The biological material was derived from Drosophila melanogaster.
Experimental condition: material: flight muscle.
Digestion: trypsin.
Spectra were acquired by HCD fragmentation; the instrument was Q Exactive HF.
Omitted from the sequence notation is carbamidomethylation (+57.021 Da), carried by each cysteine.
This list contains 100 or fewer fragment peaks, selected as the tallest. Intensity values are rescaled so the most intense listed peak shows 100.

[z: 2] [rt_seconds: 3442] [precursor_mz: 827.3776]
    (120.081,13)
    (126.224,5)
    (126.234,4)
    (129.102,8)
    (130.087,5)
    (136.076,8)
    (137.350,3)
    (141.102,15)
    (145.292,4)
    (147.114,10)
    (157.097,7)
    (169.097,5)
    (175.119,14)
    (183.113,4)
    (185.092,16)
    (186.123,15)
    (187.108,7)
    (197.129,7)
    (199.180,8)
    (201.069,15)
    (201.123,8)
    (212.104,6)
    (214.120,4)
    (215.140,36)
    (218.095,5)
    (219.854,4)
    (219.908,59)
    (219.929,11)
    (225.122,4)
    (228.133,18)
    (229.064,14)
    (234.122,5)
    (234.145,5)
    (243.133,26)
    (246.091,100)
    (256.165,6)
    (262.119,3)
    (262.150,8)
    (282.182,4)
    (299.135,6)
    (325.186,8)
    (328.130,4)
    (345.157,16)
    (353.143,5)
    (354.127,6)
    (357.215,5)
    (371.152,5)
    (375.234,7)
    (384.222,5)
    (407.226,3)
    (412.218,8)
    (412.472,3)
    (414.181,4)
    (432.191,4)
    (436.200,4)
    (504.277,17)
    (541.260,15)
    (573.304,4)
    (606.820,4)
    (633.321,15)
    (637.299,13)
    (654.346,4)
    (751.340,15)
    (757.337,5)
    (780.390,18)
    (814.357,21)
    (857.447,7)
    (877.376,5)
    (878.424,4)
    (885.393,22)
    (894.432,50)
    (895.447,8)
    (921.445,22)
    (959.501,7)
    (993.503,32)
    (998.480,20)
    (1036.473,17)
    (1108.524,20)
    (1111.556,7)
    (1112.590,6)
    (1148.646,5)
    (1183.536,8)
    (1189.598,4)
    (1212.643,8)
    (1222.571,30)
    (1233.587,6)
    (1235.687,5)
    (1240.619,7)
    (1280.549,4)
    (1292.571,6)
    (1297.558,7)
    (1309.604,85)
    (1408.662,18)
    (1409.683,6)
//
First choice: MNVSNDVNFEELSR (0.99)
Modified residues: none
Calculated mass: 1652.7464 Da
Mass error: -3.5 ppm
Intensity explained: 52%
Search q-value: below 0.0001
From protein: Tat-binding protein-1 (Rpt5, Q9XZC3)
Protein positions: 365-378
Species: Drosophila melanogaster
Observed mass: 1652.741 Da
Annotation: 120.081 [imm. F]; 169.097 [int VS-H2O]; 175.119 [y1]; 183.113 [int LS-H2O]; 186.123 [int NV-CO]; 187.108 [int VS]; 201.123 [int LS]; 214.120 [int NV]; 215.140 [int EL-CO]; 218.095 [a2]; 225.122 [int EL-H2O]; 229.064 [b2-NH3]; 234.122 [int NF-CO]; 243.133 [int EL]; 246.091 [b2]; 262.119 [int NF]; 262.150 [y2]; 328.130 [b3-NH3]; 345.157 [b3]; 375.234 [y3]; 414.181 [b4-H2O]; 432.191 [b4]; 504.277 [y4]; 633.321 [y5]; 780.390 [y6]; 894.432 [y7]; 993.503 [y8]; 1108.524 [y9]; 1222.571 [y10]; 1292.571 [y11-NH3]; 1309.604 [y11]; 1408.662 [y12]
Probably mixed in: SPNLEILAGGTYSDSK (2+), giving 147.114 [y1]; 185.092 [b2]; 234.145 [y2]; 299.135 [b3]; 412.218 [b4]; 541.260 [b5]; 654.346 [b6]; 757.337 [y7]; 814.357 [y8]; 885.393 [y9]; 998.480 [y10]; 1111.556 [y11]